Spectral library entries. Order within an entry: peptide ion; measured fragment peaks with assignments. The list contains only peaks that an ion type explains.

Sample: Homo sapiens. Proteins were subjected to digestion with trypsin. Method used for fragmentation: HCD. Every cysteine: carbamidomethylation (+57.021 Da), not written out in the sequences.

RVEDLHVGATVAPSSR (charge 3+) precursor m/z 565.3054
110.071 100 immonium H
112.087 15 immonium R-NH3
120.081 12 b2-NH3++
129.066 15 int GA
173.128 11 int TV-CO
175.119 49 y1
201.123 11 int TV
375.696 42 b6++
446.235 19 y4
453.743 18 b8++
500.248 52 b4
517.272 20 y5
613.331 60 b5
616.344 12 y6
717.391 21 y7
750.387 20 b6
788.424 15 y8
845.449 57 y9
944.509 24 y10
Chance of being right: 99%

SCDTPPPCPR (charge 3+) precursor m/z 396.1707
158.093 5 y1-NH3
175.119 16 y1
217.082 11 int DT
220.076 5 a2
230.096 5 int PC-CO
248.070 22 b2
255.145 16 y2-NH3
258.092 10 int PC
272.172 20 y2
313.659 7 y5++
363.097 12 b3
377.112 4 int CDT
415.176 4 y3-NH3
432.201 9 y3
446.135 9 b4-H2O
464.144 36 b4
512.229 4 y4-NH3
529.255 100 y4
543.189 5 b5-H2O
626.308 19 y5
Chance of being right: 99%

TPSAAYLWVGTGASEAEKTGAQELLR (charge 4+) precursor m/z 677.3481
136.075 68 immonium Y
159.092 100 immonium W
175.120 45 y1
215.140 33 int EL-CO
243.134 69 int EL
591.280 19 b6
658.397 18 y5
664.349 18 y12-NH3++
686.355 24 b7-H2O
704.363 43 b7
780.409 28 y15++
786.453 49 y7
830.928 21 y16++
850.436 22 y17-H2O++
859.442 68 y17++
887.501 51 y8
890.443 27 b8
1015.581 30 y9
1144.636 26 y10
1215.666 20 y11
Chance of being right: 99%

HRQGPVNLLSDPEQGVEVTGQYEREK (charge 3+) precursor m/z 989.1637
110.072 10 immonium H
227.102 14 int PE
294.167 11 b2
355.162 10 int PEQ
395.211 30 b7++
451.750 48 b8++
609.322 42 b11++
675.367 14 b6
722.371 11 b13++
722.869 12 b13++ iso1
724.375 11 y5
786.404 10 b14++
786.905 11 b14++ iso1
789.403 10 b7
814.916 25 b15++
864.444 13 b16++
866.411 10 y15-NH3++
866.914 14 y15-NH3++ iso1
874.925 51 y15++
902.489 11 b8
909.441 20 y7
1010.495 56 y8
1015.597 16 b9
1109.561 27 y9
1217.638 100 b11
1238.600 37 y10
1394.682 32 y12
1748.828 11 y15
1749.836 13 y15 iso1
Chance of being right: 99%